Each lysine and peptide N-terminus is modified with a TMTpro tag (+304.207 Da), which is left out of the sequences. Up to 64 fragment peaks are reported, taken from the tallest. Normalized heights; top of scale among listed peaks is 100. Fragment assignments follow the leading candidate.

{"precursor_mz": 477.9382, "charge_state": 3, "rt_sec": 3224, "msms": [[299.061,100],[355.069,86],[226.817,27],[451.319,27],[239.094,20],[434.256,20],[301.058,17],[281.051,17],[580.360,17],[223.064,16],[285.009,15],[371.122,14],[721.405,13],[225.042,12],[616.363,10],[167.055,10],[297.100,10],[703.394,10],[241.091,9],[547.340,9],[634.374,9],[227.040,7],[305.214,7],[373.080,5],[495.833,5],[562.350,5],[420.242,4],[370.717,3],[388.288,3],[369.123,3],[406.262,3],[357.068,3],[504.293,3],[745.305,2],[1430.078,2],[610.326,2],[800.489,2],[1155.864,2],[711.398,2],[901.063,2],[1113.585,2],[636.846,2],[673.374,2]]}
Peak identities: y1 +K at 451.319 | y2 +E at 580.360 | y3 +M at 711.398 | b1 +E at 434.256 | b2 +L at 547.340 | b3 +S at 634.374 | b4 +S at 721.405 | y2-H2O at 562.350 | b3-H2O at 616.363 | b4-H2O at 703.394 | a1 at 406.262 | tag ion at 305.214
Suggested sequence: ELSSMEK [near certain, 99%]
Monoisotopic mass: 1430.7936 Da
Share of listed intensity explained: 24%
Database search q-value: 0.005
Protein match: Mechanosensitive ion channel protein MscS (Bd2695, Q6MJS4)
Residues: 3-9
Neutral mass: 1430.793 Da

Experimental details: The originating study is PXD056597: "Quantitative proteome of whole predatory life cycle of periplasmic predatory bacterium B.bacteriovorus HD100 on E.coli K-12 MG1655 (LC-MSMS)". The sample was sourced from Bdellovibrio bacteriovorus HD100. The study measures the proteome of the predatory bacterium Bdellovibrio bacteriovorus HD100 across its whole predatory life cycle on Escherichia coli K-12 MG1655 prey, sampling from 15 min to 7 h after mixing, plus attack-phase predator and prey-only controls. Each biological replicate (five in total) was TMTpro 18-plex labelled with a pooled reference, then fractionated at high pH before LC-MS/MS. The sample: strain: HD100 and K-12 MG1655; material: cell pellet; genotype: wild type; medium: Ca/HEPES buffer. Enzyme: trypsin. Measurements were performed with Orbitrap Fusion Lumos as the instrument.